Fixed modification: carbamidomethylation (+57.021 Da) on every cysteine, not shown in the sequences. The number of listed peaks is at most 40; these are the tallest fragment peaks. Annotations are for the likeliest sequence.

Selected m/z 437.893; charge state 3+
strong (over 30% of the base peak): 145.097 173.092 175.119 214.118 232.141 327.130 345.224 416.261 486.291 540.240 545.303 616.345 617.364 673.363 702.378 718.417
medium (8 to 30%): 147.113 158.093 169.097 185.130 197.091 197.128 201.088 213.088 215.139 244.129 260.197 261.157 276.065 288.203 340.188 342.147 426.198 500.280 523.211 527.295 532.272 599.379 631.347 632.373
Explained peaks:
y1	175.119
y2	232.141
y3	345.224
y4	416.261
y5	545.303
y6	616.345
y7	673.363
b4	426.198
b5	540.240
y1-NH3	158.093
y5-H2O	527.295
b5-NH3	523.211
int(AE-CO)	173.092
int(AL)	185.130
int(AE)	201.088
int(NV)	214.118
Top candidate: [+26.0157]-VNADNVGAEALGR
P(correct): 40%

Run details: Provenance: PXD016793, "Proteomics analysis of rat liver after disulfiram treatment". The origin of the sample is Rattus norvegicus. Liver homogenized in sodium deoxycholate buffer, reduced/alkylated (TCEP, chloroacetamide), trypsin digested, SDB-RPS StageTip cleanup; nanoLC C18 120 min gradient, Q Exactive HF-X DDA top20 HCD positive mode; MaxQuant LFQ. The sample: strain: Sprague-Dawley; material: liver; treatment: disulfiram; dose: 100 mg/kg body weight; medium: standard diet; time: 12 weeks. Proteins were cut into peptides with trypsin. Ion dissociation was performed by HCD.